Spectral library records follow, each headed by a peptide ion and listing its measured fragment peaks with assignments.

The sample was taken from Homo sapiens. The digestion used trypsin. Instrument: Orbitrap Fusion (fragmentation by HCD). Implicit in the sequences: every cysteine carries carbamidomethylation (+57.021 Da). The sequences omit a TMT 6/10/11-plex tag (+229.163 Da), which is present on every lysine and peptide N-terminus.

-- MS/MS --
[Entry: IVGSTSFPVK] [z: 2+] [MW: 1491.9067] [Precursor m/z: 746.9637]
110.071=2
120.081=4 [Imm-F]
169.133=2
171.112=3
173.149=4
173.451=4
173.461=20
175.156=2
176.160=3
181.097=3
188.160=3
229.167=4
230.170=81 [whole tag]
248.181=5
280.165=2
298.176=2
315.259=36 [a1]
329.238=3
330.270=2
342.250=2
342.271=2
343.230=2
343.254=66 [b1]
375.274=2
376.275=53 [y1]
376.304=2
389.182=4
407.196=2
414.328=7 [a2]
418.277=2
442.288=2
442.323=36 [b2]
444.265=3
447.313=4
460.254=2
475.343=5 [y2]
488.250=4
490.319=2
499.344=12 [b3]
503.284=6
529.355=4
558.382=5 [a4]
571.393=5
572.397=100 [y3]
586.375=12 [b4]
588.374=2
591.367=3
617.373=2
642.438=3
659.430=3 [a5]
669.414=3 [b5-H2O]
687.424=15 [b5]
710.885=9
719.466=20 [y4]
724.948=6
729.454=2
731.955=2
732.459=2
737.956=17 [prec-H2O^2]
756.447=9 [b6-H2O]
773.458=2
774.456=33 [b6]
806.499=15 [y5]
841.927=2
875.518=6
886.521=16
887.522=21
893.531=12 [a7]
898.474=2
901.522=2
903.515=17 [b7-H2O]
907.545=16 [y6]
921.525=41 [b7]
985.586=3
993.558=2
994.579=12 [y7]
1002.574=2
1018.577=3 [b8]
1033.588=3 [y8-H2O]
1040.052=2
1041.044=2
1051.599=43 [y8]
1089.650=3 [a9]
1117.645=14 [b9]
1132.650=2 [y9-H2O]
1135.656=3
1148.631=2
1149.641=7
1150.667=52 [y9]
1262.725=2
1263.754=13
1317.744=3
1318.766=3
1320.788=3
1321.764=2
1333.757=11
1334.775=29
1335.786=46
1337.793=46
1338.796=48
Certainty: confident

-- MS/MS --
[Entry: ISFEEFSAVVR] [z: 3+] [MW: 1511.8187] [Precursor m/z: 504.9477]
102.055=26 [Imm-E]
103.054=1
110.071=2
120.081=100 [Imm-F]
120.085=1
142.097=1
143.118=1 [internal AV-CO]
158.092=2 [y1-NH3]
159.076=3 [internal SA]
171.113=1 [internal AV]
171.149=1 [internal VV-CO]
173.459=8
175.119=18 [y1]
191.118=1
199.144=1 [internal VV]
207.113=5 [internal SF-CO]
213.123=1
215.155=2
217.097=3 [internal SF-H2O]
227.125=8
230.170=9 [whole tag]
231.113=3
235.107=3 [internal SF]
241.082=6 [internal EE-H2O]
248.181=2
249.123=3 [internal FE-CO]
257.160=9 [y2-NH3]
258.145=4 [internal SAV]
259.092=3 [internal EE]
259.108=2 [internal FE-H2O]
272.171=11
274.187=11 [y2]
277.118=1 [internal FE]
288.134=2 [internal FSA-H2O]
288.203=1
306.144=1 [internal FSA]
308.696=1
315.259=4 [a1]
328.129=2
329.239=2
339.700=1 [y6^2]
342.145=1
343.254=11 [b1]
346.139=2
351.223=4
353.703=2
356.229=3 [y3-NH3]
373.255=24 [y3]
376.275=10
377.218=1
399.164=1
402.291=1 [a2]
405.213=1 [internal FSAV]
412.276=6 [b2-H2O]
412.709=1
416.271=1
417.176=1
418.995=5
427.267=1 [y4-NH3]
429.284=1
430.286=34 [b2]
444.293=39 [y4]
491.303=10
501.317=1
513.314=3 [y5-H2O]
531.325=84 [y5]
541.308=2
548.355=1
549.360=13 [a3]
559.344=7 [b3-H2O]
562.340=12
576.354=1
577.355=46 [b3]
630.345=9
642.358=1
660.383=5 [y6-H2O]
664.390=2
678.395=53 [y6]
688.388=1 [b4-H2O]
692.382=19
705.396=3
706.397=63 [b4]
709.408=4
738.426=2
743.427=2
777.471=1
789.427=8 [y7-H2O]
805.466=11
807.440=34 [y7]
817.428=5 [b5-H2O]
834.441=3
835.440=73 [b5]
900.458=4
918.473=2 [y8-H2O]
936.489=2
954.515=1 [a6]
964.499=1 [b6-H2O]
982.508=4 [b6]
1051.527=3 [b7-H2O]
Certainty: confident

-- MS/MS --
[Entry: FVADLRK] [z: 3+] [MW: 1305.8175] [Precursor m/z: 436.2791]
156.113=2
173.459=2
175.119=2
229.166=1
230.170=27 [whole tag]
237.168=1
253.166=4
258.179=2 [y2-NH3^2]
266.692=2 [y2^2]
270.192=2 [internal LR]
288.203=15
305.716=1
313.244=1
314.721=4 [y3-NH3^2]
322.733=4
323.234=100 [y3^2]
330.270=1
349.244=3 [a1]
376.276=15 [y1]
377.239=9 [b1]
448.313=2 [a2]
465.799=1 [y6^2]
473.328=2
475.287=6
476.307=9 [b2]
487.335=3
488.334=5
490.345=4
491.343=5
515.351=6 [y2-NH3]
539.335=3
547.345=7 [b3]
564.371=2
566.341=1
567.846=1
574.855=4
575.354=10
576.858=10
585.381=1
590.389=4
628.434=2 [y3-NH3]
661.369=3
662.372=65 [b4]
743.462=1 [y4-NH3]
814.497=1 [y5-NH3]
992.573=2
996.596=1
998.587=2
Certainty: confident

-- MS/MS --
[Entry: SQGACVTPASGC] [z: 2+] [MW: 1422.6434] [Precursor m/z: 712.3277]
110.071=5
133.043=12 [Imm-C(cam)]
136.075=3
141.102=4 [internal PA-CO]
158.092=3
162.022=4
169.097=15 [internal PA]
173.459=23
175.119=8
179.048=44 [y1]
230.170=21 [whole tag]
236.070=30 [y2]
248.180=23
256.129=15 [internal PAS]
258.156=7
270.144=4 [internal TPA]
273.212=3
295.140=4
313.150=8 [internal PASG]
317.202=6 [b1]
323.101=25 [y3]
345.198=10
367.178=4
376.127=4 [y4-H2O]
376.275=3
394.138=4 [y4]
400.257=3
445.261=6 [b2]
455.170=3
458.729=3
467.236=8
473.181=8 [y5-H2O]
473.256=3
473.328=6
487.272=6
491.192=58 [y5]
502.281=7 [b3]
530.359=6
545.326=5 [a4]
573.319=20 [b4]
573.879=2
592.238=8 [y6]
595.298=14
636.810=6
637.331=3
642.339=7
657.820=3
671.846=3
678.019=2
678.825=23
679.823=100
680.848=11
690.748=3
691.097=3
691.434=34
691.700=3
691.766=21
692.041=3
692.105=7
703.332=3
703.846=3
704.332=7
705.350=9 [a5]
719.385=2
721.357=3
733.350=48 [b5]
741.406=5
804.424=19 [a6]
817.430=3
831.419=5
832.419=55 [b6]
886.457=4
889.442=19
904.466=2
905.472=14 [a7]
915.453=12 [b7-H2O]
933.466=82 [b7]
945.473=3
950.454=3
958.083=3
972.460=3
978.465=3
1014.502=4
1015.518=5
1048.135=3
1073.556=6
1100.492=3
1101.566=15
1102.549=8
1128.482=3
1160.590=3 [a10]
1188.585=8 [b10]
1199.516=3
1200.519=6
1201.526=8
1203.530=5
1227.612=3
1245.568=5
1265.529=3
1397.906=3
Certainty: confident